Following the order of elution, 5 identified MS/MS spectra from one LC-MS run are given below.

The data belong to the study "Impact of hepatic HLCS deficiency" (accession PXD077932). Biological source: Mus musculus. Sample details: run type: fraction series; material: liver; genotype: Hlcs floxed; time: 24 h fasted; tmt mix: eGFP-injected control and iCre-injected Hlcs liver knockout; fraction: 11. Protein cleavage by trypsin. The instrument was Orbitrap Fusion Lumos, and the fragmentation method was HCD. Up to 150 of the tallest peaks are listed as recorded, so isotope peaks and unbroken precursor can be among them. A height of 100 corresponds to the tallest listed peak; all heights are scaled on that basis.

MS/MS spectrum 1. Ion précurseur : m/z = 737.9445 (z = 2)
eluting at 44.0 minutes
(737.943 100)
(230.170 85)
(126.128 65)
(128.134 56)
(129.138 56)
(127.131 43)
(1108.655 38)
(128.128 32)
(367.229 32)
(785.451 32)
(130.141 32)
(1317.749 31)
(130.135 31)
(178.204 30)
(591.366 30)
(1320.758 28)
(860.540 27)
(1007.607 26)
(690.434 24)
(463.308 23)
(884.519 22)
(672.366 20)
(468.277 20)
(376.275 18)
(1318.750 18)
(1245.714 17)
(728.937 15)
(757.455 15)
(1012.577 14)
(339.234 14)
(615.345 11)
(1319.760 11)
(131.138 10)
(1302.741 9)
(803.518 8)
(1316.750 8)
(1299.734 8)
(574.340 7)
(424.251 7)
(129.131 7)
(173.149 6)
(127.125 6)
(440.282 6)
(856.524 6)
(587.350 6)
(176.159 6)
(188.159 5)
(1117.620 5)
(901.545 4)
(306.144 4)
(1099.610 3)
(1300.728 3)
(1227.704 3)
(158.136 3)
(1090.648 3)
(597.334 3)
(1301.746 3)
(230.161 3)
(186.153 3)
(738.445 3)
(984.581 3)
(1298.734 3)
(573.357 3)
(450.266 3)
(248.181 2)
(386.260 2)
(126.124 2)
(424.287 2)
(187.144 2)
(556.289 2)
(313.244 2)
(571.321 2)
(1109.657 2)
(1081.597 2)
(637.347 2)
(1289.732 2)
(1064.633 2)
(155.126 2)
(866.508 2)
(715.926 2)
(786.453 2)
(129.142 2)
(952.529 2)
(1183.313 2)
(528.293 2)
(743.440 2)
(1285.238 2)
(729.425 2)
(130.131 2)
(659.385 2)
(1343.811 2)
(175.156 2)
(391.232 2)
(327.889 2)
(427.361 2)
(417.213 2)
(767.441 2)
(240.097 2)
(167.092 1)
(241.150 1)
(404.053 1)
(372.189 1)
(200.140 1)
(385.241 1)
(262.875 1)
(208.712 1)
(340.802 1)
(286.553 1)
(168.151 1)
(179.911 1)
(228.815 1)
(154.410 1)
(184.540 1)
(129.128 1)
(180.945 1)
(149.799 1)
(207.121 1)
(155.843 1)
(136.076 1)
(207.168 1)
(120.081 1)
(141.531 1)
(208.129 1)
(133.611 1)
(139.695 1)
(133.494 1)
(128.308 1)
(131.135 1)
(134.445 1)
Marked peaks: 376.275: y1 +K(+229.16) | 463.308: y2 +S | 591.366: y3 +Q | 690.434: y4 +V | 803.518: y5 +L | 860.540: y6 +G | 1007.607: y7 +F | 1108.655: y8 +T | 367.229: b1 +(+229.16)-H | 468.277: b2 +T | 615.345: b3 +F | 672.366: b4 +G | 785.451: b5 +L | 884.519: b6 +V | 1012.577: b7 +Q | 1099.610: b8 +S | 573.357: y3-H2O | 574.340: y3-NH3 | 1090.648: y8-H2O | 450.266: b2-H2O | 597.334: b3-H2O | 767.441: b5-H2O | 866.508: b6-H2O | 1081.597: b8-H2O | 339.234: a1 | 440.282: a2 | 587.350: a3 | 757.455: a5 | 856.524: a6 | 984.581: a7 | 728.937: precursor-H2O²⁺ | 729.425: precursor-NH3²⁺ | 737.943: precursor²⁺ | 306.144: internal TFG | 120.081: immonium F | 230.170: cleaved tag | 126.124: reporter ion | 126.128: reporter ion | 127.125: reporter ion | 127.131: reporter ion | 128.128: reporter ion | 128.134: reporter ion | 129.128: reporter ion | 129.131: reporter ion | 129.138: reporter ion | 129.142: reporter ion | 130.131: reporter ion | 130.135: reporter ion | 130.141: reporter ion | 131.135: reporter ion | 131.138: reporter ion | 738.445: precursor²⁺ isotope | 786.453: b5 isotope | 1109.657: y8 isotope
Peptide call: (+229.16)-HTFGLVQSK(+229.16)
Chance of being right: 99%
PTMs: a TMT 6/10/11-plex tag on the N-terminus and a TMT 6/10/11-plex tag on K9
Monoisotopic mass: 1473.8709 Da
Neutral mass: 1473.874 Da

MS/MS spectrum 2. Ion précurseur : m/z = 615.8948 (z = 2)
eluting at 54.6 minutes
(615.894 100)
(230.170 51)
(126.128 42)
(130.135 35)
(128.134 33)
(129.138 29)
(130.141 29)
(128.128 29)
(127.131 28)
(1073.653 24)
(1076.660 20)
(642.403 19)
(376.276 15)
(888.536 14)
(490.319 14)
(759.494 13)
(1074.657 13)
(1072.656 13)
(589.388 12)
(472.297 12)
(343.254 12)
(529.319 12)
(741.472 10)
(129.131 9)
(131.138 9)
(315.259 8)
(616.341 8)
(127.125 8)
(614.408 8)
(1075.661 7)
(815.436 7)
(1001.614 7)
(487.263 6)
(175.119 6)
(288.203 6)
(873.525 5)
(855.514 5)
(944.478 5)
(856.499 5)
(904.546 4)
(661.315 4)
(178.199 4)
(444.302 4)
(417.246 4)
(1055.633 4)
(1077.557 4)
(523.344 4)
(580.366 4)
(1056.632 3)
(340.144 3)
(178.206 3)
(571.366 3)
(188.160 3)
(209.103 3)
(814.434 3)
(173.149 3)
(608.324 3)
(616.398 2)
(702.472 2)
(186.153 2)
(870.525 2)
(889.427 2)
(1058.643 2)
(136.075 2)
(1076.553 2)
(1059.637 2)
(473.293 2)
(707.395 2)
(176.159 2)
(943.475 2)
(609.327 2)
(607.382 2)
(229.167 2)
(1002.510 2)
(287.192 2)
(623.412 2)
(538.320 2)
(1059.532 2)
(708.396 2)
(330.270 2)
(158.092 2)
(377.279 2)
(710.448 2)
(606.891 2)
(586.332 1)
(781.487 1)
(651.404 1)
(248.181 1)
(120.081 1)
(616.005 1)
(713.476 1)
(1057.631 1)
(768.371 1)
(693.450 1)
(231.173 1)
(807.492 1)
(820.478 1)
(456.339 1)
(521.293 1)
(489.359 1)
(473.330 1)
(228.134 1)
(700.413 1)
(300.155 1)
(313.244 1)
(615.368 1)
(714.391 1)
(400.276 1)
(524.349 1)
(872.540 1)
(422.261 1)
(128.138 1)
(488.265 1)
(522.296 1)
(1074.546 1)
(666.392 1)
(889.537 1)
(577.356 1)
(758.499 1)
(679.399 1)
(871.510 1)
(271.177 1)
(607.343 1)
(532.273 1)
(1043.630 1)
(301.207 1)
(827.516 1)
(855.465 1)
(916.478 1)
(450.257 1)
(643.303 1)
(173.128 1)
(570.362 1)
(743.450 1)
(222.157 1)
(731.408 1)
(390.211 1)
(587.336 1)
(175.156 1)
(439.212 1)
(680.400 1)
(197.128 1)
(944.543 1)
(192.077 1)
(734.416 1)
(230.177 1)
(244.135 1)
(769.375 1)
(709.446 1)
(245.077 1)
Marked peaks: 376.276: y1 +K(+229.16) | 490.319: y2 +N | 589.388: y3 +V | 702.472: y4 +I | 759.494: y5 +G | 888.536: y6 +E | 343.254: b1 +(+229.16)-L | 472.297: b2 +E | 529.319: b3 +G | 642.403: b4 +I | 741.472: b5 +V | 855.514: b6 +N | 473.293: y2-NH3 | 870.525: y6-H2O | 871.510: y6-NH3 | 315.259: a1 | 444.302: a2 | 614.408: a4 | 713.476: a5 | 827.516: a6 | 606.891: precursor-H2O²⁺ | 607.382: precursor-NH3²⁺ | 615.894: precursor²⁺ | 300.155: internal EGI | 230.170: cleaved tag | 126.128: reporter ion | 127.125: reporter ion | 127.131: reporter ion | 128.128: reporter ion | 128.134: reporter ion | 128.138: reporter ion | 129.131: reporter ion | 129.138: reporter ion | 130.135: reporter ion | 130.141: reporter ion | 131.138: reporter ion | 231.173: cleaved tag isotope | 377.279: y1 isotope | 616.398: precursor²⁺ isotope | 889.537: y6 isotope
Peptide call: (+229.16)-LEGIVNK(+229.16)
Chance of being right: 99%
PTMs: a TMT 6/10/11-plex tag on the N-terminus and a TMT 6/10/11-plex tag on K7
Monoisotopic mass: 1229.7749 Da
Neutral mass: 1229.775 Da
Another precursor seems to contribute: (+229.16)-LLDEDEIR/2 at m/z 616.34, with 175.119: y1 | 288.203: y2 | 417.246: y3 | 456.339: b2 | 532.273: y4 | 571.366: b3 | 661.315: y5 | 700.413: b4 | 815.436: b5 | 889.427: y7 | 944.478: b6

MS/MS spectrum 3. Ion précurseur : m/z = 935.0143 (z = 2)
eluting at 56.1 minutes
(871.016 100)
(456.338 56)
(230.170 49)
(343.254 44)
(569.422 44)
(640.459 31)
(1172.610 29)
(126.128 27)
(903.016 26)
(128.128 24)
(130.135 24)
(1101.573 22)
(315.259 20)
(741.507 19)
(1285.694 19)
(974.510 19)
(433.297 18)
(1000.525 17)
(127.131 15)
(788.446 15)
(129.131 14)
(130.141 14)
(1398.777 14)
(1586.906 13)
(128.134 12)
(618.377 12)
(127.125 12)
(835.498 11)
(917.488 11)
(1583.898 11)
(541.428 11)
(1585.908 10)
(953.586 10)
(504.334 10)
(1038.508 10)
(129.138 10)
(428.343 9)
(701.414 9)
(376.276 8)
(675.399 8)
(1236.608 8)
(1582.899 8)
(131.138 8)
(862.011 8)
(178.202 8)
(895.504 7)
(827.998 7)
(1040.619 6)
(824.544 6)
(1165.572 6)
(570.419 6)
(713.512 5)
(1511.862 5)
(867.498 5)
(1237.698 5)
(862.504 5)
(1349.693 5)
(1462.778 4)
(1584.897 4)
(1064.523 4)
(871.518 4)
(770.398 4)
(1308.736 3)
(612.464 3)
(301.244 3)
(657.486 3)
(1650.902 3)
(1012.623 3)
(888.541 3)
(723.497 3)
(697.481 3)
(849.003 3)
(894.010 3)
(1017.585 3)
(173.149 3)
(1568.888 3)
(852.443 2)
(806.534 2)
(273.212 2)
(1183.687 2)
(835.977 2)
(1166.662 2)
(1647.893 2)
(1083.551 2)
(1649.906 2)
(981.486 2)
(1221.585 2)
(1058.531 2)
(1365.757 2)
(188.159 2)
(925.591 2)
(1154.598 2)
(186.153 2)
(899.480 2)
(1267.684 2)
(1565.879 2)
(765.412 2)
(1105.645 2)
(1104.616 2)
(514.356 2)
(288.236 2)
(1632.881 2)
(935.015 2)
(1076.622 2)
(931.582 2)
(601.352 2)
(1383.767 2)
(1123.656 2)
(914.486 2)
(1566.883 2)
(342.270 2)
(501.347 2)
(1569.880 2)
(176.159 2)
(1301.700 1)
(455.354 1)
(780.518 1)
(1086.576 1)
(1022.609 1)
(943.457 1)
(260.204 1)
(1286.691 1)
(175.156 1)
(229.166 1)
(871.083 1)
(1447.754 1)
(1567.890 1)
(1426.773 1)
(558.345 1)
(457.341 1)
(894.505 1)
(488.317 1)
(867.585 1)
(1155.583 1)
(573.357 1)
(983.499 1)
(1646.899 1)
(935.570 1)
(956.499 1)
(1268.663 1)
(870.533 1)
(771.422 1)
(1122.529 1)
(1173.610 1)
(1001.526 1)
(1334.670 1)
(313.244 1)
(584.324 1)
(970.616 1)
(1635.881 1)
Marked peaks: 376.276: y1 +K(+229.16) | 433.297: y2 +G | 504.334: y3 +A | 618.377: y4 +N | 765.412: y5 +M(+15.99) | 852.443: y6 +S | 981.486: y7 +E | 343.254: b1 +(+229.16)-L | 456.338: b2 +L | 569.422: b3 +L | 640.459: b4 +A | 741.507: b5 +T | 888.541: b6 +M(+15.99) | 1017.585: b7 +E | 1104.616: b8 +S | 601.352: y4-NH3 | 701.414: y5-CH4SO | 788.446: y6-CH4SO | 917.488: y7-CH4SO | 1064.523: y8-CH4SO | 1165.572: y9-CH4SO | 1236.608: y10-CH4SO | 1349.693: y11-CH4SO | 1462.778: y12-CH4SO | 723.497: b5-H2O | 824.544: b6-CH4SO | 870.533: b6-H2O | 953.586: b7-CH4SO | 1040.619: b8-CH4SO | 1301.700: b10-CH4SO | 315.259: a1 | 428.343: a2 | 541.428: a3 | 612.464: a4 | 713.512: a5 | 1076.622: a8 | 903.016: precursor-CH4SO²⁺ | 935.015: precursor²⁺ | 230.170: cleaved tag | 126.128: reporter ion | 127.125: reporter ion | 127.131: reporter ion | 128.128: reporter ion | 128.134: reporter ion | 129.131: reporter ion | 129.138: reporter ion | 130.135: reporter ion | 130.141: reporter ion | 131.138: reporter ion | 457.341: b2 isotope
Peptide call: (+229.16)-LLLATM(+15.99)ESM(+15.99)NAGK(+229.16)
Chance of being right: 99%
PTMs: a TMT 6/10/11-plex tag on the N-terminus, oxidation on M6, oxidation on M9 and a TMT 6/10/11-plex tag on K13
Monoisotopic mass: 1868.0153 Da
Neutral mass: 1868.014 Da

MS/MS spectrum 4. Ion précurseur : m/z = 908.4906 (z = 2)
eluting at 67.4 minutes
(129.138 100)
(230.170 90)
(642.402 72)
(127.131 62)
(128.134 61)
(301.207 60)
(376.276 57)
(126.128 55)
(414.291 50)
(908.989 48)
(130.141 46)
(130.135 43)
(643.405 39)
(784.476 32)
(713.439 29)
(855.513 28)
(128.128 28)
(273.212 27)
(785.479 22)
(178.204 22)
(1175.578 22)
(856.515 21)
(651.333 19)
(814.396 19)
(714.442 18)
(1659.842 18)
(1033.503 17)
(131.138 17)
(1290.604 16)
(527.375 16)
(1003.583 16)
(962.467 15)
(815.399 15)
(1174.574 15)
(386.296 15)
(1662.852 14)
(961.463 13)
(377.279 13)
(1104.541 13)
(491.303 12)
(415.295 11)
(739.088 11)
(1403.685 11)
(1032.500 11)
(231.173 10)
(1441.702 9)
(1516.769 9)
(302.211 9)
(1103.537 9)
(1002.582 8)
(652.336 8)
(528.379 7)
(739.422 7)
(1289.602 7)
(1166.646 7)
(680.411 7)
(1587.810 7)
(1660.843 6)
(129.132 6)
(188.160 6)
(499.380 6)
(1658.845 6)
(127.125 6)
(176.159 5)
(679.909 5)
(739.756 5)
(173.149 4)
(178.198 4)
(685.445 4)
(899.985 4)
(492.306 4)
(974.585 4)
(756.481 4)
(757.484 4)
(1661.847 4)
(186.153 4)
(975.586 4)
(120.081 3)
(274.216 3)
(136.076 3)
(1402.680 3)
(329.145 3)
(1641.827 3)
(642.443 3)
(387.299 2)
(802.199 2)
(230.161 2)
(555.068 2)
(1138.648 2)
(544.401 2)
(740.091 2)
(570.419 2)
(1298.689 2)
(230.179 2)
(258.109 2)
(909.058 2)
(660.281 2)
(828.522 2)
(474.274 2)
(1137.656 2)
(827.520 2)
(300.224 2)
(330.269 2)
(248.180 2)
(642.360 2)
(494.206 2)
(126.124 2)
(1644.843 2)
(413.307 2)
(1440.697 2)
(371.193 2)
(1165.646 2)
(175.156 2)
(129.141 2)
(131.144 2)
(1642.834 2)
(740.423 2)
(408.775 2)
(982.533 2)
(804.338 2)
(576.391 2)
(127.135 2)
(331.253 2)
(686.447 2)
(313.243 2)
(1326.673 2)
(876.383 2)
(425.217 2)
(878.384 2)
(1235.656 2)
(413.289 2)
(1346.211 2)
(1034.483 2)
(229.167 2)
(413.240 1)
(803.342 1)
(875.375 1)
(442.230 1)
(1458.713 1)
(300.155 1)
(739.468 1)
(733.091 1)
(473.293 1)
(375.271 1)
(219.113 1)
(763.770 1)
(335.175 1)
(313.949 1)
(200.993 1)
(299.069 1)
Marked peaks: 376.276: y1 +K(+229.16) | 491.303: y2 +D | 651.333: y3 +C(+57.02) | 814.396: y4 +Y | 961.463: y5 +F | 1032.500: y6 +A | 1103.537: y7 +A | 1174.574: y8 +A | 1289.602: y9 +D | 1402.680: y10 +L | 301.207: b1 +(+229.16)-A | 414.291: b2 +L | 527.375: b3 +L | 642.402: b4 +D | 713.439: b5 +A | 784.476: b6 +A | 855.513: b7 +A | 1002.582: b8 +F | 1165.646: b9 +Y | 1440.697: b11 +C(+57.02)D | 473.293: y2-H2O | 474.274: y2-NH3 | 273.212: a1 | 386.296: a2 | 499.380: a3 | 685.445: a5 | 756.481: a6 | 827.520: a7 | 974.585: a8 | 1137.656: a9 | 219.113: internal AF | 258.109: internal DAA | 300.155: internal LDA | 329.145: internal DAAA | 371.193: internal LDAA | 413.240: internal LLDA | 120.081: immonium F | 136.076: immonium Y | 230.170: cleaved tag | 126.124: reporter ion | 126.128: reporter ion | 127.125: reporter ion | 127.131: reporter ion | 127.135: reporter ion | 128.128: reporter ion | 128.134: reporter ion | 129.132: reporter ion | 129.138: reporter ion | 129.141: reporter ion | 130.135: reporter ion | 130.141: reporter ion | 131.138: reporter ion | 131.144: reporter ion | 231.173: cleaved tag isotope | 274.216: a1 isotope | 302.211: b1 isotope | 377.279: y1 isotope | 387.299: a2 isotope | 415.295: b2 isotope | 492.306: y2 isotope | 528.379: b3 isotope | 643.405: b4 isotope | 652.336: y3 isotope | 686.447: a5 isotope | 714.442: b5 isotope | 757.484: a6 isotope | 785.479: b6 isotope | 815.399: y4 isotope | 828.522: a7 isotope | 856.515: b7 isotope | 962.467: y5 isotope | 975.586: a8 isotope
Peptide call: (+229.16)-ALLDAAAFYC(+57.02)DK(+229.16)
Chance of being right: 99%
PTMs: a TMT 6/10/11-plex tag on the N-terminus, carbamidomethylation on C10 and a TMT 6/10/11-plex tag on K12
Monoisotopic mass: 1814.9643 Da
Neutral mass: 1814.967 Da

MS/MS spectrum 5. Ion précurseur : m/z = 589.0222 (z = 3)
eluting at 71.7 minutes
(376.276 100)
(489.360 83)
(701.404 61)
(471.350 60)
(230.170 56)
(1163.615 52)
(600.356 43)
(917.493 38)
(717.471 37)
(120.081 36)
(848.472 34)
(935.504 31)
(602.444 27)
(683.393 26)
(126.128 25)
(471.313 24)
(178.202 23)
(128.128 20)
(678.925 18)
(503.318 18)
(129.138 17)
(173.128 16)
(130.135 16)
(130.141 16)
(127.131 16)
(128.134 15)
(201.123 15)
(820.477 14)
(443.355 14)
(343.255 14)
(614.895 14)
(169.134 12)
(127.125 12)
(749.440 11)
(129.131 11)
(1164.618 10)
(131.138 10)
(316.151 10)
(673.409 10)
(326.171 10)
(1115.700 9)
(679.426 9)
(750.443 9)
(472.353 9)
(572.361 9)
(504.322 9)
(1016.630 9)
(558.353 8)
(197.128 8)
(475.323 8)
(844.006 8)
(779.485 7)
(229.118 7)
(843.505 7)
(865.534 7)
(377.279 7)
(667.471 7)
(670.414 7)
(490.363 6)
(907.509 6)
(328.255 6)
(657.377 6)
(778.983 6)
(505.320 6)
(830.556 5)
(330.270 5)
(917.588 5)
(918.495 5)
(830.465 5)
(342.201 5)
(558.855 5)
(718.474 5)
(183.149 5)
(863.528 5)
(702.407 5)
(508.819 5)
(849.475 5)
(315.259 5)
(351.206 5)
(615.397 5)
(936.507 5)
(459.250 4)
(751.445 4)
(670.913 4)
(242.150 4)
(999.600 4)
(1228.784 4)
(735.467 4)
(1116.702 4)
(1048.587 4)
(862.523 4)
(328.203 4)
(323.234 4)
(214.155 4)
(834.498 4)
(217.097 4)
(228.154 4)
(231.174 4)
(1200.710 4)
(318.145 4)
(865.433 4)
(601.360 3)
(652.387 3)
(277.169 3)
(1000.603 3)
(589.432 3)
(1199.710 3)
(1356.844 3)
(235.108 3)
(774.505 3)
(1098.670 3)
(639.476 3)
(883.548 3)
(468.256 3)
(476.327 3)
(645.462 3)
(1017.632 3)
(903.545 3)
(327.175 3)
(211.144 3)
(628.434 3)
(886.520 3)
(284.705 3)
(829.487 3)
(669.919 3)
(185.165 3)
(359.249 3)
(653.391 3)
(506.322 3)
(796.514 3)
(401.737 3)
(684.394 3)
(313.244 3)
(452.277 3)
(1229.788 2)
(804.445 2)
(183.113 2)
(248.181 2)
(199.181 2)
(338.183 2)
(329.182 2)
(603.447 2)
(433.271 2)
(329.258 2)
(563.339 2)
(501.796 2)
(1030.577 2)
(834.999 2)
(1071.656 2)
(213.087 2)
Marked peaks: 376.276: y1 +K(+229.16) | 489.360: y2 +L | 602.444: y3 +L | 717.471: y4 +D | 830.556: y5 +L | 917.588: y6 +S | 343.255: b1 +(+229.16)-L | 471.313: b2 +Q | 600.356: b3 +E | 701.404: b4 +T | 848.472: b5 +F | 935.504: b6 +S | 1048.587: b7 +L | 1163.615: b8 +D | 359.249: y1-NH3 | 471.350: y2-H2O | 683.393: b4-H2O | 830.465: b5-H2O | 917.493: b6-H2O | 1030.577: b7-H2O | 315.259: a1 | 572.361: a3 | 673.409: a4 | 820.477: a5 | 907.509: a6 | 173.128: internal SL-CO | 183.113: internal SL-H2O | 201.123: internal SL | 217.097: internal FS-H2O | 229.118: internal LD | 235.108: internal FS | 316.151: internal SLD | 342.201: internal LDL | 120.081: immonium F | 230.170: cleaved tag | 126.128: reporter ion | 127.125: reporter ion | 127.131: reporter ion | 128.128: reporter ion | 128.134: reporter ion | 129.131: reporter ion | 129.138: reporter ion | 130.135: reporter ion | 130.141: reporter ion | 131.138: reporter ion | 231.174: cleaved tag isotope | 377.279: y1 isotope | 472.353: y2-H2O isotope | 490.363: y2 isotope | 601.360: b3 isotope | 603.447: y3 isotope | 684.394: b4-H2O isotope | 702.407: b4 isotope | 718.474: y4 isotope | 849.475: b5 isotope | 918.495: b6-H2O isotope | 936.507: b6 isotope | 1164.618: b8 isotope
Peptide call: (+229.16)-LQETFSLDLLK(+229.16)
Chance of being right: 99%
PTMs: a TMT 6/10/11-plex tag on the N-terminus and a TMT 6/10/11-plex tag on K11
Monoisotopic mass: 1764.0439 Da
Neutral mass: 1764.045 Da